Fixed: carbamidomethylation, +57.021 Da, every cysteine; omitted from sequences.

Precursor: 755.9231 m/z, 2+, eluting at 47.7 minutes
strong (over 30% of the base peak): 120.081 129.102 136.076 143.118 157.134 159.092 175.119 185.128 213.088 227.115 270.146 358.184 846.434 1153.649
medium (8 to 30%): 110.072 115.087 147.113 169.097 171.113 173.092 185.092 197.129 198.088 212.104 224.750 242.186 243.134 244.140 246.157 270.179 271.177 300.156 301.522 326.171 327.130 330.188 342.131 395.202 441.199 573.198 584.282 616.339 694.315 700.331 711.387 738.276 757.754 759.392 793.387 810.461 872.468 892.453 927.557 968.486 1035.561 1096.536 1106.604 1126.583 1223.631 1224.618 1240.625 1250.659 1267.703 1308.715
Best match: SRNPEGDIVLAALR (fairly confident)
Formula: C64H111N21O21
Matched intensity: 28%
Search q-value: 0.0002
Protein match: Cobaltochelatase subunit CobN (cobN, A0ABY6I545)
Species: Streptomyces peucetius
Measured neutral mass: 1509.832 Da
Order taken from the database: S1-R2, P4-E5, G6-V9, L10-A12
Peak assignments:
m/z 175.119: y1
m/z 227.115: b2-NH3
m/z 244.140: b2
m/z 271.177: y2-NH3
m/z 330.188: a3
m/z 358.184: b3
m/z 584.282: b5
m/z 927.557: y9
m/z 968.486: b9
m/z 1153.649: y11
m/z 1223.631: b12
m/z 1250.659: y12-NH3
m/z 1267.703: y12

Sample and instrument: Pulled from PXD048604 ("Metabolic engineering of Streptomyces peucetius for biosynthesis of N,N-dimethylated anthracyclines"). Material from Streptomyces peucetius subsp. caesius was analysed. Peptides were produced with trypsin as the protease. Instrument used: Q Exactive HF. Fragmentation used: HCD.